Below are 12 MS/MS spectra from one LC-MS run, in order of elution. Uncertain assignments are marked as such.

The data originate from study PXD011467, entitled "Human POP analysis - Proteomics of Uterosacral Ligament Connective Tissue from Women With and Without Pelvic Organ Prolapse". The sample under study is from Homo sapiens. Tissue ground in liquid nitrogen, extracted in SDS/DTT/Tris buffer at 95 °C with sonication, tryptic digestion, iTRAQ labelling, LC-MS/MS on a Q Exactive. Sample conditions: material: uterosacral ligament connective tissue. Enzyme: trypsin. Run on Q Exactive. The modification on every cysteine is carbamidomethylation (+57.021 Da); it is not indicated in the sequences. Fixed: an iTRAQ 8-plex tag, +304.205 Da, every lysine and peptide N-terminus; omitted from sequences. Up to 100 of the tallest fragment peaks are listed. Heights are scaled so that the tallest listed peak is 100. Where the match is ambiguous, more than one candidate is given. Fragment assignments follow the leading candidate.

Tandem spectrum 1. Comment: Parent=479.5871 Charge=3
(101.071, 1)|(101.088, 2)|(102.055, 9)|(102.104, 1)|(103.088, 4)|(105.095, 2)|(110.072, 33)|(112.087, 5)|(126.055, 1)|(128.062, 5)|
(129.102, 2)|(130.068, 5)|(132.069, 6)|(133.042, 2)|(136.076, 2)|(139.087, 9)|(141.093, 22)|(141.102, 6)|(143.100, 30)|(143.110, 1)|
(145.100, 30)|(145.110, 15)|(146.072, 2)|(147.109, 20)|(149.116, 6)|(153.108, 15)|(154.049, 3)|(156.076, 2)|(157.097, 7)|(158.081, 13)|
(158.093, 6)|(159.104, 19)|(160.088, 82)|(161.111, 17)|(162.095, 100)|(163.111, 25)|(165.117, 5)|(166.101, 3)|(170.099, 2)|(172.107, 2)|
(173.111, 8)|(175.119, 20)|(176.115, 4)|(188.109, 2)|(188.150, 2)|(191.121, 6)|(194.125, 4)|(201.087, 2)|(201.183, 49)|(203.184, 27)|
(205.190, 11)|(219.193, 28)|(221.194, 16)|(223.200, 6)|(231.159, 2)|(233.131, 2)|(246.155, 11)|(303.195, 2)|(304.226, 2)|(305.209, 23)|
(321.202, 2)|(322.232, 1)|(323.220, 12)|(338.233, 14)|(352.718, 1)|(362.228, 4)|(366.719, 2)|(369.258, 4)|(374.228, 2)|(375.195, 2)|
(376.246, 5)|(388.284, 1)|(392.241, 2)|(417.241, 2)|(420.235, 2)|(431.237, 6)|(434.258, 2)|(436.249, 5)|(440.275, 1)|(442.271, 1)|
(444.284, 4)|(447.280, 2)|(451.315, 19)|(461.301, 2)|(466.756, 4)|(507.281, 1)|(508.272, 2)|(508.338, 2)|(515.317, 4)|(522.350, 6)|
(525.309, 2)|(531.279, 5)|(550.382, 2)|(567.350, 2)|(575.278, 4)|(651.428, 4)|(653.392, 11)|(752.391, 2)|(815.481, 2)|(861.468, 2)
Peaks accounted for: tag ion 305.209; y1 175.119; y2 246.155; Imm-E 102.055; y1-NH3 158.093; b5²⁺ 431.237; Imm-R-NH3 112.087; b7²⁺ 531.279; b2-NH3 515.317; y5 575.278; b6²⁺ 466.756; b5 861.468; b1²⁺ 231.159; b4²⁺ 366.719; y3 375.195
Peptide candidates:
  RAAEEAEEAR as its M+1 isotope 0.80
Precursor neutral mass: 1435.739 Da (M+1 peak)

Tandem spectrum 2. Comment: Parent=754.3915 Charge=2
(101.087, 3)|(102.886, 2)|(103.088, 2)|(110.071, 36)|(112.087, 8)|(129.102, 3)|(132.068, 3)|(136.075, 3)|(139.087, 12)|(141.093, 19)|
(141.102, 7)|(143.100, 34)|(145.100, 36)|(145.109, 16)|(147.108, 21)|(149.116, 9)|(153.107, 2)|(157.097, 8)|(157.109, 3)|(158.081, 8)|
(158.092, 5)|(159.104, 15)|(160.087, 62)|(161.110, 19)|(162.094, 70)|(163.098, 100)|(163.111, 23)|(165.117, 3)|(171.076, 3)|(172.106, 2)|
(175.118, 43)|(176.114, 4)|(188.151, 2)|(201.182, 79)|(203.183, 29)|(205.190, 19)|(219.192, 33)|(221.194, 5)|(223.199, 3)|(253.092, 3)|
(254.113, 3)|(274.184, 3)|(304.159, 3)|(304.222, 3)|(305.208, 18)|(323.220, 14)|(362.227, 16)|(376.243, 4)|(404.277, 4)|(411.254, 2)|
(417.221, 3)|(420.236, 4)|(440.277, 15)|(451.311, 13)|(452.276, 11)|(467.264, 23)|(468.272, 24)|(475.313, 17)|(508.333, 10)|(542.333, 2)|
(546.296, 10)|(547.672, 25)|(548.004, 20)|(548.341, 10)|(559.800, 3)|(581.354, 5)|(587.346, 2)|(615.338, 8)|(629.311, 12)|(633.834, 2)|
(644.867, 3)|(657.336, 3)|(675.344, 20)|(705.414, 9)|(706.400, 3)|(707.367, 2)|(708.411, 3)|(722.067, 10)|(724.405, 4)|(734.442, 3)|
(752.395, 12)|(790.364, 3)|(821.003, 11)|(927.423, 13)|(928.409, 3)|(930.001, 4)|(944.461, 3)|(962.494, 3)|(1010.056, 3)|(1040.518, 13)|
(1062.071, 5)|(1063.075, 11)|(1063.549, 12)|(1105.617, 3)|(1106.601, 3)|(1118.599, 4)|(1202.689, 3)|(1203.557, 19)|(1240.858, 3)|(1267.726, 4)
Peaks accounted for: y1 175.118; Imm-H 110.071; b1 468.272; y6 675.344; a1 440.277; y9 1040.518; y8 927.423; y5 546.296; Imm-R-NH3 112.087; b2 581.354; y1-NH3 158.092; y6-H2O 657.336; y7 790.364; y1-H2O 157.109; Imm-Y 136.075; b5-H2O 944.461; b5 962.494
Peptide candidates:
  YLHDESGLNR 0.80
Precursor neutral mass: 1506.768 Da

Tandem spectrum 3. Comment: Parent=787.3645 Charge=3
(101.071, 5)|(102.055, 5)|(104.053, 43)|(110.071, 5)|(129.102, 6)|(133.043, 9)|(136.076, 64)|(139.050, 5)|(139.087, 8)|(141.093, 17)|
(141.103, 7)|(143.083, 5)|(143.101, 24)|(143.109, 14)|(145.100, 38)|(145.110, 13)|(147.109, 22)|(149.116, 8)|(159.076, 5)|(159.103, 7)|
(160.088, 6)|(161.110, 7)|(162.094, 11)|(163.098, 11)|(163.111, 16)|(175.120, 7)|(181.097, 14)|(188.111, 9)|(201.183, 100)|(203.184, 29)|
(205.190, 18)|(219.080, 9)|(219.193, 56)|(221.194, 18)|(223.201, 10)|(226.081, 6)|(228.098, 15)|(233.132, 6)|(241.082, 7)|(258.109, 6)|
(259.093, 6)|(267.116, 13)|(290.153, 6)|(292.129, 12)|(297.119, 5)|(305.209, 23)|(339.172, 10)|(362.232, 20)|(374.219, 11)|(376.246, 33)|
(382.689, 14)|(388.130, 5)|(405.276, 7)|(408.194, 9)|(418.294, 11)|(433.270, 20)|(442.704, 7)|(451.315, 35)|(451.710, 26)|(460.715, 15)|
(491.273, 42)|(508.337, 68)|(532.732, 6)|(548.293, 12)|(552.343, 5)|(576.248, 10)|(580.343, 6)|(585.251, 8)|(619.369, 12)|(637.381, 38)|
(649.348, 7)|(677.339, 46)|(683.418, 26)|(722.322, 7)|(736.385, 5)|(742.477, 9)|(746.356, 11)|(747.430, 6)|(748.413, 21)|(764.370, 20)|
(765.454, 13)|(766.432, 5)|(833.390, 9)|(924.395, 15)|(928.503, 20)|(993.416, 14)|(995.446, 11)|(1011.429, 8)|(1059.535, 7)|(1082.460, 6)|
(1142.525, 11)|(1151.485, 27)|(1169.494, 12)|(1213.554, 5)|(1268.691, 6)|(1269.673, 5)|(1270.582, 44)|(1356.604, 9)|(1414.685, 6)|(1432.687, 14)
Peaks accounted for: y2 508.337; Imm-Y 136.076; b4 677.339; Imm-M 104.053; b2 491.273; y3 637.381; y1 451.315; b1 376.246; b9-H2O 1151.485; tag ion 305.209; y4-NH3 748.413; b5 764.370; y5 928.503; b6 924.395; b7-H2O 993.416; y3-H2O 619.369; b3 548.293; b9 1169.494; y4-H2O²⁺ 374.219; b5-H2O 746.356; Imm-C(cam) 133.043; b7 1011.429; y6 1059.535; y4-H2O 747.430; b8 1082.460; Imm-E 102.055; Imm-Q 101.071
Peptide candidates:
  ADGESCSASMMYQEGK as its M+1 isotope 0.99
Mods: only the fixed ones
Theoretical neutral mass: 2358.0751 Da
Precursor neutral mass: 2359.072 Da (M+1 peak)

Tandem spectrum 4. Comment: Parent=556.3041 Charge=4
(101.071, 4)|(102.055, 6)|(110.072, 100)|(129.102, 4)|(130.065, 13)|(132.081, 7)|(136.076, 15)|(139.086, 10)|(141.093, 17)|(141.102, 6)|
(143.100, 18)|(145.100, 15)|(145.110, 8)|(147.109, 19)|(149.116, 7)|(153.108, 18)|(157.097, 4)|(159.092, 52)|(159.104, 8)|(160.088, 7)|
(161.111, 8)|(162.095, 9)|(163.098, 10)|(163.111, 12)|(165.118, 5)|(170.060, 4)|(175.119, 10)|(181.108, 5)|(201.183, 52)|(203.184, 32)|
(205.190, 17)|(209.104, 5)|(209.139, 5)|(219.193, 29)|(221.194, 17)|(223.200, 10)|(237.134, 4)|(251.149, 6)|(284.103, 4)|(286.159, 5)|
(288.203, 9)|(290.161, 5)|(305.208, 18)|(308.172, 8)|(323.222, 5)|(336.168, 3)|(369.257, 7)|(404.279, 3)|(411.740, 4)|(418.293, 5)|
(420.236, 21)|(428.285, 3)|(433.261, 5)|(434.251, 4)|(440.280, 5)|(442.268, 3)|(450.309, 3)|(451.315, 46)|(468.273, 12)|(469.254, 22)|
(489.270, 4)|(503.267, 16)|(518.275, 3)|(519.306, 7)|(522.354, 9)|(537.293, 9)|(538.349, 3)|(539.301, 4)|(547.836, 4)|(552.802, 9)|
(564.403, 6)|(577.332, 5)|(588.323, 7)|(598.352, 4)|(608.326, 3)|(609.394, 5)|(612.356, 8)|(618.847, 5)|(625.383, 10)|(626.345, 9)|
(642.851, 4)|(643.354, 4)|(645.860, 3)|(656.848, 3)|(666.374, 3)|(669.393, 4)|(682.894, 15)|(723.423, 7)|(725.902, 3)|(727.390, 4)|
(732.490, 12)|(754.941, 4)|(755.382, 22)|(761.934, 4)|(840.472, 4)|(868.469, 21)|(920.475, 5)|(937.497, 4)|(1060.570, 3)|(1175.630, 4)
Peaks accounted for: Imm-H 110.072; Imm-W 159.092; y1 451.315; b4 755.382; b5 868.469; tag ion 305.208; b6²⁺ 503.267; Imm-Y 136.076; b1 468.273; b2-H2O 537.293; y2 522.354; b7²⁺ 552.802; b3 626.345; int HVA 308.172; y4 723.423; b8²⁺ 588.323; Imm-E 102.055; a1 440.280; a5 840.472; a4 727.390; a3 598.352; b8 1175.630; b3-H2O 608.326; b9²⁺ 656.848
Peptide candidates:
  YSAELHVAHWNSAK as its M+1 isotope 0.99
Mods: only the fixed ones
Theoretical neutral mass: 2220.1901 Da
Precursor neutral mass: 2221.187 Da (M+1 peak)

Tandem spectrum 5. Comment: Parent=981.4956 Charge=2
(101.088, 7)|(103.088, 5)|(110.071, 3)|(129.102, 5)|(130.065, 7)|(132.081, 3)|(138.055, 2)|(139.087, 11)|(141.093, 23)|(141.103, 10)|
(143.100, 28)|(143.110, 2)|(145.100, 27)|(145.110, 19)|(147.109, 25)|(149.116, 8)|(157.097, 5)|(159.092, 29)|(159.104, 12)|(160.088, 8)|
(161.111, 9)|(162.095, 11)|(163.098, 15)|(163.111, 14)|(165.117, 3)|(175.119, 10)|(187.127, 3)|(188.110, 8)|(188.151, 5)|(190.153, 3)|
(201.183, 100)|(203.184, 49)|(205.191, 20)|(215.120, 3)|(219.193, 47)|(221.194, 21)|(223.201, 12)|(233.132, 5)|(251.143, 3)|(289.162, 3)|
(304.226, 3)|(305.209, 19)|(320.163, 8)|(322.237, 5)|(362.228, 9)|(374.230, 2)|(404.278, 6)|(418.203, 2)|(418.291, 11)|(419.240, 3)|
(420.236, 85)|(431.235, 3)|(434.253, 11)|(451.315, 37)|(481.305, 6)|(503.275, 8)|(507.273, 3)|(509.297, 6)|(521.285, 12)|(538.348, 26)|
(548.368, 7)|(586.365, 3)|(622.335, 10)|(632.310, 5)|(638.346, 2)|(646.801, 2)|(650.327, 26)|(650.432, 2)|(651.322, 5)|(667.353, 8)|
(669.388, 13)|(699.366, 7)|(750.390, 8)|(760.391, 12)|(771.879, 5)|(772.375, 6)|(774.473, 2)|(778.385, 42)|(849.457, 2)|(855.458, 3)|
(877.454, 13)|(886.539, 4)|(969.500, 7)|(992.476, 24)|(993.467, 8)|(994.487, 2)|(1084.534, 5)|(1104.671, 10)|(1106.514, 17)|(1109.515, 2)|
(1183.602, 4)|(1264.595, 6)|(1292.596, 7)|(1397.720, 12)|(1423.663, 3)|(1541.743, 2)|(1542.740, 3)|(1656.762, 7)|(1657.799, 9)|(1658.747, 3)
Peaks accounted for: b1 420.236; b4 778.385; y1 451.315; Imm-W 159.092; b3 650.327; y2 538.348; b6 992.476; tag ion 305.209; b7 1106.514; b5 877.454; y3 669.388; b2 521.285; a3 622.335; b2-H2O 503.275; a4 750.390; b8 1292.596; y5 969.500; y6 1084.534; b3-H2O 632.310; y7 1183.602; y10+i 1542.740; y4 855.458; a5 849.457; y10 1541.743
Peptide candidates:
  DTEQVDNWMSK as its M+1 isotope 0.99
Mods: only the fixed ones
Theoretical neutral mass: 1959.9822 Da
Precursor neutral mass: 1960.977 Da (M+1 peak)

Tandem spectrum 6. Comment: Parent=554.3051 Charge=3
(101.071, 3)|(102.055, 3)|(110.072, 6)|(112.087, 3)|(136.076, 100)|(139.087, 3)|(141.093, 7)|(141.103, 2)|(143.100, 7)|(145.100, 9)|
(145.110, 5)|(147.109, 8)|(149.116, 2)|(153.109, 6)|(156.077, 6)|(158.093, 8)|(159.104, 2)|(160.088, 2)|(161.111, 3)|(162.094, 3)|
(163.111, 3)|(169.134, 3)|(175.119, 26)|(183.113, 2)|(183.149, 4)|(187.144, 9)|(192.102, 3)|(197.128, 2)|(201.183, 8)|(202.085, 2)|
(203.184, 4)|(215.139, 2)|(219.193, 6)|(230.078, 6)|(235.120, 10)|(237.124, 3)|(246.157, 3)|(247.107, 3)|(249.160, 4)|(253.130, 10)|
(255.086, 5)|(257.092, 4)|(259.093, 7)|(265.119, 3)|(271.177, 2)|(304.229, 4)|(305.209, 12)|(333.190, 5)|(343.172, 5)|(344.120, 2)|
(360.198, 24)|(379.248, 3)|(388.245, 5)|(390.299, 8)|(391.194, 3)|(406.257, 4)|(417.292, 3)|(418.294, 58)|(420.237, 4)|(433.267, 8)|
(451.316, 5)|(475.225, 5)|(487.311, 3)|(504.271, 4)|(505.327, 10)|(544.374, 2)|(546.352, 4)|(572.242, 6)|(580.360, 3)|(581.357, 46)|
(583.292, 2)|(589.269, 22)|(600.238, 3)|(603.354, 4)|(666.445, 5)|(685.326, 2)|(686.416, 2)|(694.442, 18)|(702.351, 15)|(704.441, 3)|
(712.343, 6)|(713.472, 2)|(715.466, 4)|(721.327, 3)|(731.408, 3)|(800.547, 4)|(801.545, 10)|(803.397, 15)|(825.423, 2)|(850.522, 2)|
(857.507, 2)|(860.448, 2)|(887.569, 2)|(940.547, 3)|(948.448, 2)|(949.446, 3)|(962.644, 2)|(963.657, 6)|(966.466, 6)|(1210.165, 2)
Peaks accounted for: Imm-Y 136.076; b1 418.294; b2 581.357; y1 175.119; y3 360.198; y5 589.269; b3 694.442; y6 702.351; y7 803.397; int TL-CO 187.144; y1-NH3 158.093; a1 390.299; y8 966.466; y5-NH3 572.242; int ND 230.078; a3 666.445; y4 475.225; y3-NH3 343.172; int YT 265.119; y2 246.157; b5-H2O 940.547; Imm-R-NH3 112.087; int YT-H2O 247.107; int YT-CO 237.124; y8-NH3 949.446; y8-H2O 948.448; int TL-H2O 197.128; b4 857.507; y6-NH3 685.326; int NDN 344.120; int TL 215.139
Peptide candidates:
  IYLYTLNDNAR as its M+1 isotope 0.99
Mods: only the fixed ones
Theoretical neutral mass: 1658.8935 Da
Precursor neutral mass: 1659.893 Da (M+1 peak)

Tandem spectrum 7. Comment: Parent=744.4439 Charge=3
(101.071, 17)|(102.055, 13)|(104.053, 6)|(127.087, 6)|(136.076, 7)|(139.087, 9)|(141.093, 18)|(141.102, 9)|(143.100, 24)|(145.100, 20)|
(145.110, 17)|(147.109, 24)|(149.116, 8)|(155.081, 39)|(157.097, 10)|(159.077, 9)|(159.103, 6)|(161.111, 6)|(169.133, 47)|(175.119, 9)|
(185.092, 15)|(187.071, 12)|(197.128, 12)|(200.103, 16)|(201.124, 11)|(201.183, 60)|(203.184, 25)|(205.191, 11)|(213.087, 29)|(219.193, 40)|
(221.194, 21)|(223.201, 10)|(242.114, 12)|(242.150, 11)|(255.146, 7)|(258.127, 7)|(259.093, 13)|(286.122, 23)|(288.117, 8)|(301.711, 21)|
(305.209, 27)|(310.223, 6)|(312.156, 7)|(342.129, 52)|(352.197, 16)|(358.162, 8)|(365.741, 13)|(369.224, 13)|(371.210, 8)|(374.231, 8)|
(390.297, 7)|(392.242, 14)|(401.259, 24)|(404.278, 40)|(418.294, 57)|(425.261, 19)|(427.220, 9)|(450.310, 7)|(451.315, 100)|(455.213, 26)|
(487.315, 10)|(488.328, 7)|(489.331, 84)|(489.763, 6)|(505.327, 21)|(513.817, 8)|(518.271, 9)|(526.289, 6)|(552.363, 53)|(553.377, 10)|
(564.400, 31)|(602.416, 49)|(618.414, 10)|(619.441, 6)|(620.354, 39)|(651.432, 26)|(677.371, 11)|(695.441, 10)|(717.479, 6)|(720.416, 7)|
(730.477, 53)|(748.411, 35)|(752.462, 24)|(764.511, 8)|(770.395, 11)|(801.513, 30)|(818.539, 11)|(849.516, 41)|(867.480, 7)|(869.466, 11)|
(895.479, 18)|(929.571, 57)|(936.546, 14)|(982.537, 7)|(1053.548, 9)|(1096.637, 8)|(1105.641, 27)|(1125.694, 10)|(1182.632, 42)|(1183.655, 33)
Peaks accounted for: y1 451.315; b2 489.331; b6 929.571; b1 418.294; b4 730.477; y2 552.363; int PDE 342.129; b3 602.416; b5 801.513; tag ion 305.209; y7 1105.641; int PDEL 455.213; y3 651.432; Imm-Q 101.071; Imm-E 102.055; b8 1125.694; int DEL 358.162; y4 764.511; int VPD 312.156; a1 390.297
Peptide candidates:
  LALQAQPVPDELVTK as its M+1 isotope 0.99
Mods: only the fixed ones
Theoretical neutral mass: 2229.3194 Da
Precursor neutral mass: 2230.310 Da (M+1 peak)

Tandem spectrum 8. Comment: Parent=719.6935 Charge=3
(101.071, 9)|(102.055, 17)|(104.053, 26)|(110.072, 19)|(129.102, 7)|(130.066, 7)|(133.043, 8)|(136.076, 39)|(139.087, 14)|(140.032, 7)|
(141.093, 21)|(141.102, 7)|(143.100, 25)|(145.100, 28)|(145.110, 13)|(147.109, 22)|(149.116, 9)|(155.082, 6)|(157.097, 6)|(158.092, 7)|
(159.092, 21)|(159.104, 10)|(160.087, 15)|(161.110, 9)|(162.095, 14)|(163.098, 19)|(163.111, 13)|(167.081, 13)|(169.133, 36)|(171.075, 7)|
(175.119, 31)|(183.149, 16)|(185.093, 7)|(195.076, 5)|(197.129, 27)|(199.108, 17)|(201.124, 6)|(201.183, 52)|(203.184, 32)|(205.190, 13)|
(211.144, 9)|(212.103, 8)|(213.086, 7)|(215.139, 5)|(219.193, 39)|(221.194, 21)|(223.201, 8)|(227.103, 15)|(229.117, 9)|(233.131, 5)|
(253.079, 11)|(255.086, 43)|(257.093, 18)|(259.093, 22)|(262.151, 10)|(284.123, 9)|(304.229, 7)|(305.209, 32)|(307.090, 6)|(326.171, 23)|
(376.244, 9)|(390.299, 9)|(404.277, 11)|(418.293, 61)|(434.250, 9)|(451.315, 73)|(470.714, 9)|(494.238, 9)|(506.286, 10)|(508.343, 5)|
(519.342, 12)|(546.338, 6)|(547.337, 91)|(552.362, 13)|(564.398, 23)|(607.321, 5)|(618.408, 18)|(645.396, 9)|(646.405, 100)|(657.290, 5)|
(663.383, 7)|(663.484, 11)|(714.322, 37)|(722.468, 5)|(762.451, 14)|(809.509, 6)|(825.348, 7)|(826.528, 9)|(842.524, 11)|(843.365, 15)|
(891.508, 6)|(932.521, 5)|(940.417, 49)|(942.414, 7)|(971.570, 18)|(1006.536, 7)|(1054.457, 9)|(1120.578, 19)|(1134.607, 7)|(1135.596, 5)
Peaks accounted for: b3 646.405; b2 547.337; b1 418.293; y8 940.417; Imm-Y 136.076; y6 714.322; y1 175.119; Imm-M 104.053; int EVP 326.171; b6 971.570; a3 618.408; Imm-E 102.055; y7 843.365; a2 519.342; b5 842.524; y2 262.151; y9 1054.457; y8²⁺ 470.714; int PEG 284.123; y4 494.238; a1 390.299; y1-NH3 158.092; y7-H2O 825.348
Peptide candidates:
  LEVPVEMNPEGYMTSR as its M+1 isotope 0.99
Mods: only the fixed ones
Theoretical neutral mass: 2155.0596 Da
Precursor neutral mass: 2156.059 Da (M+1 peak)

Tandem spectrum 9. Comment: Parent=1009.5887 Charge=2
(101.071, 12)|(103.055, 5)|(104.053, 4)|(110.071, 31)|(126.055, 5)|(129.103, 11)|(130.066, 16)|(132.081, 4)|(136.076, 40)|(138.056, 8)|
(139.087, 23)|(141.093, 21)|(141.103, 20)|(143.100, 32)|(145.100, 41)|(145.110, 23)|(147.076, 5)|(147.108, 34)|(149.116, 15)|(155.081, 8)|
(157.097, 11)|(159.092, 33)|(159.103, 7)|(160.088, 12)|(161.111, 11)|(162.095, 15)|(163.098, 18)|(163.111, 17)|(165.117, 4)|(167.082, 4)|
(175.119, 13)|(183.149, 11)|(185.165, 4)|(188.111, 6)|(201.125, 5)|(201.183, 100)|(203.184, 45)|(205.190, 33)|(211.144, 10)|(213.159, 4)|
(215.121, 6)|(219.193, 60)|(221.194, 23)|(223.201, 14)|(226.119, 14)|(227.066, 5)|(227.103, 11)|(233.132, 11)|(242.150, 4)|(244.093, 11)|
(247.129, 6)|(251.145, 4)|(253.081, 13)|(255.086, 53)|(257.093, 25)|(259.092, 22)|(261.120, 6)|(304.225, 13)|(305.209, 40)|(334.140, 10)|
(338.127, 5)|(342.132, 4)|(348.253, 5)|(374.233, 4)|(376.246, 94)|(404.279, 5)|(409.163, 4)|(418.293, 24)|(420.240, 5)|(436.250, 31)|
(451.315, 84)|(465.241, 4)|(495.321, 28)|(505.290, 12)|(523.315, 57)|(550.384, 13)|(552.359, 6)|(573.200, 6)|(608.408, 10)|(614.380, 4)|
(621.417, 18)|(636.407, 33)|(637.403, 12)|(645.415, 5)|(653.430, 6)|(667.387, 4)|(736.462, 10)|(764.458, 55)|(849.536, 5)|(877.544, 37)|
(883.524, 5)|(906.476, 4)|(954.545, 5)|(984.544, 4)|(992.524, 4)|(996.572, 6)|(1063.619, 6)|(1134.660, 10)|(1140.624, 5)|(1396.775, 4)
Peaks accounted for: b1 376.246; y1 451.315; b2 523.315; b4 764.458; tag ion 305.209; b5 877.544; b3 636.407; Imm-W 159.092; a2 495.321; y3 621.417; y2 550.384; Imm-Q 101.071; a3 608.408; int AFD 334.140; b7 1134.660; y4 736.462; b6 1063.619; y5 883.524; a1 348.253; y7 1140.624; y6 954.545; b9 1396.775
Peptide candidates:
  AFIQLWAFDAVK as its M+1 isotope 0.99
Mods: only the fixed ones
Theoretical neutral mass: 2016.1658 Da
Precursor neutral mass: 2017.163 Da (M+1 peak)

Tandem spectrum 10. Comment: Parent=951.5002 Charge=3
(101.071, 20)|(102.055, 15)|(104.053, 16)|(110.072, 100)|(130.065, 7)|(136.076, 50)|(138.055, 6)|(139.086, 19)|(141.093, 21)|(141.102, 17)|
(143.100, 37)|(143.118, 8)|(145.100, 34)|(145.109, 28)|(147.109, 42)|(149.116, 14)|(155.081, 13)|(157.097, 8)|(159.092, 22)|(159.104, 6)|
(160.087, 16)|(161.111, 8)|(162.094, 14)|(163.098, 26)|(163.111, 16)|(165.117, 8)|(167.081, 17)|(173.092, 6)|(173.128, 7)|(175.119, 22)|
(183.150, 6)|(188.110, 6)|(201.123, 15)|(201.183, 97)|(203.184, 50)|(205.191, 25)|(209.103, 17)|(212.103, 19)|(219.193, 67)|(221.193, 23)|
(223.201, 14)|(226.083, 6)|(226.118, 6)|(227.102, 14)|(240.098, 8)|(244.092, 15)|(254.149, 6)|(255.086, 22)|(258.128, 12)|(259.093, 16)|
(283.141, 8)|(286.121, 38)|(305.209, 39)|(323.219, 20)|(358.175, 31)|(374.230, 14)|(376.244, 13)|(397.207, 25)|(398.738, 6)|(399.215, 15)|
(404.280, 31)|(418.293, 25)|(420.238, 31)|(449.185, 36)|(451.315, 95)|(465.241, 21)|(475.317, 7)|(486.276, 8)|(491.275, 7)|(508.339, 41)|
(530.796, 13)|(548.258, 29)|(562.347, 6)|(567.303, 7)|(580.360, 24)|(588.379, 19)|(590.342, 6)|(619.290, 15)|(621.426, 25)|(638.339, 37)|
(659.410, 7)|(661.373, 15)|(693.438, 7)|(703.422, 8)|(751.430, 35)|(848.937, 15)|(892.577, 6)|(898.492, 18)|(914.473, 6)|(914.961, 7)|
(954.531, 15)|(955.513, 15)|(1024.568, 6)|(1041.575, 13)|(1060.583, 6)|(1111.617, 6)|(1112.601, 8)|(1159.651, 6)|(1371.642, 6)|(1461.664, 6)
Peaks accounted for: y1 451.315; y2 508.339; tag ion 305.209; b3 638.339; b4 751.430; b1 420.238; y3 621.426; Imm-Q 101.071; b5 898.492; Imm-E 102.055; b6 955.513; b2 567.303; y6 892.577; b10 1461.664
Peptide candidates:
  DFAIFGFDEDLQQEGTLLGK as its M+1 isotope 0.90
  DFAIFGFDEDLQ(+0.98)QEGTLLGK 0.05
Either deamidation, or the instrument picked a heavier isotope.
Mods: only the fixed ones
Theoretical neutral mass: 2850.4901 Da
Precursor neutral mass: 2851.479 Da (M+1 peak)

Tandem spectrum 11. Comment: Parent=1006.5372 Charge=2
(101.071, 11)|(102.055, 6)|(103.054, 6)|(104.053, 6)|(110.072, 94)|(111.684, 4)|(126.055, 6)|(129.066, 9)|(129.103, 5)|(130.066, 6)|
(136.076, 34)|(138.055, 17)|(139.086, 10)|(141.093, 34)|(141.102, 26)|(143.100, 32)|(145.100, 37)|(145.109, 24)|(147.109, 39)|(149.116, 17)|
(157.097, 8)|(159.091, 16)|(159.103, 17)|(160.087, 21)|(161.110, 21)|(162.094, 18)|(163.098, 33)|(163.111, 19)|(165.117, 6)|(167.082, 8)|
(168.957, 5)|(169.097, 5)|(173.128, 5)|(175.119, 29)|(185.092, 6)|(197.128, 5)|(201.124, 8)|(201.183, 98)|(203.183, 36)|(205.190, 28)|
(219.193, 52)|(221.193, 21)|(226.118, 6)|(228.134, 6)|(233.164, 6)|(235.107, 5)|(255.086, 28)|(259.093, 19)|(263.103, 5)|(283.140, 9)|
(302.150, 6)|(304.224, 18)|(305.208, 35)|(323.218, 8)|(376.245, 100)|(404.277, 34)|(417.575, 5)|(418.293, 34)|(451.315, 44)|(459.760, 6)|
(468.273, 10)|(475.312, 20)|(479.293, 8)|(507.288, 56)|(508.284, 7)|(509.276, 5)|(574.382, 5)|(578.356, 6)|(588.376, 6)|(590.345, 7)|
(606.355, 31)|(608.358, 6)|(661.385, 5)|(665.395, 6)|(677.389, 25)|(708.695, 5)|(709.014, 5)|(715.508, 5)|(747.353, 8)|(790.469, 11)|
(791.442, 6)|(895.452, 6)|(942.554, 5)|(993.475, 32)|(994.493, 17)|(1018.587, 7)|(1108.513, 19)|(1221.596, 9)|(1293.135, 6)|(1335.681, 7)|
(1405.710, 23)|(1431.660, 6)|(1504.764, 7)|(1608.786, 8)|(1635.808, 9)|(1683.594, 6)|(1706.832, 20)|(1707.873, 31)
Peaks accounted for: b1 376.245; Imm-H 110.072; b2 507.288; tag ion 305.208; Imm-Y 136.076; y8 993.475; b3 606.355; y1 175.119; b4 677.389; y12 1405.710; y9 1108.513; b5 790.469; Imm-Q 101.071; y14 1635.808; y10 1221.596; y6 747.353; a2 479.293; b7 1018.587; y13 1504.764; a3 578.356; Imm-M 104.053; y3-NH3 302.150
Peptide candidates:
  AMVALIDVFHQYSGR as its M+1 isotope 0.99
Mods: only the fixed ones
Theoretical neutral mass: 2010.0664 Da
Precursor neutral mass: 2011.060 Da (M+1 peak)

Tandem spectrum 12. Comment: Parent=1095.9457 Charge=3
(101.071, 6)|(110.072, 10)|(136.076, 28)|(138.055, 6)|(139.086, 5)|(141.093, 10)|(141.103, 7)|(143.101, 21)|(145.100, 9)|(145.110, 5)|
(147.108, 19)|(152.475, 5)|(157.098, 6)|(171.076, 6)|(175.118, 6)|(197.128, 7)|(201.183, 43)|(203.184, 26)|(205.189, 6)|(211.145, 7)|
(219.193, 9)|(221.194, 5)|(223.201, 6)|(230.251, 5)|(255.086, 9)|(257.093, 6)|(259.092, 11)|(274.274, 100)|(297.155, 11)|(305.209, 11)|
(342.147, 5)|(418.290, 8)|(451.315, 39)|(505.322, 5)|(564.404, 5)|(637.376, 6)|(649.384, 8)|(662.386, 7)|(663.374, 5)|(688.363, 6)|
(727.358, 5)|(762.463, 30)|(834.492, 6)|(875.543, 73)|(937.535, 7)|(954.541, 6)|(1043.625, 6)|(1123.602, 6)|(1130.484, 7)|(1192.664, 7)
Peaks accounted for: b6 875.543; y1 451.315; b5 762.463; Imm-Y 136.076; tag ion 305.209; int PAQ 297.155; b4 649.384; y5 937.535; b8 1043.625; Imm-Q 101.071; b2 505.322
Peptide candidates:
  SLSGLLPAQTSLEYALLDAVTQQEK as its M+2 isotope 0.80
Precursor neutral mass: 3284.815 Da (M+2 peak)